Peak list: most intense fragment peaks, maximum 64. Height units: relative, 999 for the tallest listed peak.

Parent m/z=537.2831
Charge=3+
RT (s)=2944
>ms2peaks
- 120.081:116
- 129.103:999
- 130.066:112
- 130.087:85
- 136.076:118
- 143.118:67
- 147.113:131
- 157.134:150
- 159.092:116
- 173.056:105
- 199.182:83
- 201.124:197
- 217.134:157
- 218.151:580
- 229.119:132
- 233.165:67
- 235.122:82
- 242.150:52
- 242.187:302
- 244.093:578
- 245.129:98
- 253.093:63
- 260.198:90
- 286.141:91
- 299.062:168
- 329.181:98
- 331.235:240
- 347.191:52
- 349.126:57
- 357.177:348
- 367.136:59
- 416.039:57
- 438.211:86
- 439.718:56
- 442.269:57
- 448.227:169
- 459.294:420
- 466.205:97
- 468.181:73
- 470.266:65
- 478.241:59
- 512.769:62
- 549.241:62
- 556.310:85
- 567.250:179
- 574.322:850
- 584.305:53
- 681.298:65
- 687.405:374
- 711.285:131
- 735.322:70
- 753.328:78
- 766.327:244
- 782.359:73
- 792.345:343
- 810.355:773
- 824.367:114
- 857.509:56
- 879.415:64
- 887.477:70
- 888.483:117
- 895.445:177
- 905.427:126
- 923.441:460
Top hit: VNDHTWGIIDGALKA, 0.99
Modified residues: none | Molecular formula: C72H112N20O22 | Error: +0.9 ppm | Source protein: SGNH hydrolase-type esterase domain-containing protein (MDCFG202_LOCUS202115, A0A9N8NJ84) | Location: 498-512 | Protein's organism: Gibberella zeae
Ions assigned:
218.151 y2
331.235 y3
459.294 y5
574.322 y6
687.405 y7
857.509 y9
466.205 b4
567.250 b5
753.328 b6
810.355 b7
923.441 b8
201.124 y2-NH3
442.269 y5-NH3
556.310 y6-H2O
549.241 b5-H2O
735.322 b6-H2O
792.345 b7-H2O
905.427 b8-H2O
438.211 a4
782.359 a7
895.445 a8
173.056 DG internal
229.119 ID internal
242.150 GAL internal
242.187 LK internal
244.093 DGA internal
253.093 DH internal
286.141 IDG internal
357.177 IDGA internal
367.136 NDH internal
468.181 NDHT internal
159.092 immonium W

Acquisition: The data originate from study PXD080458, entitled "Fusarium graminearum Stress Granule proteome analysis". Source organism: Fusarium graminearum. Conditions of this sample: extract: stress granule-enriched fraction. The sample was digested using trypsin. Data were collected on Q Exactive.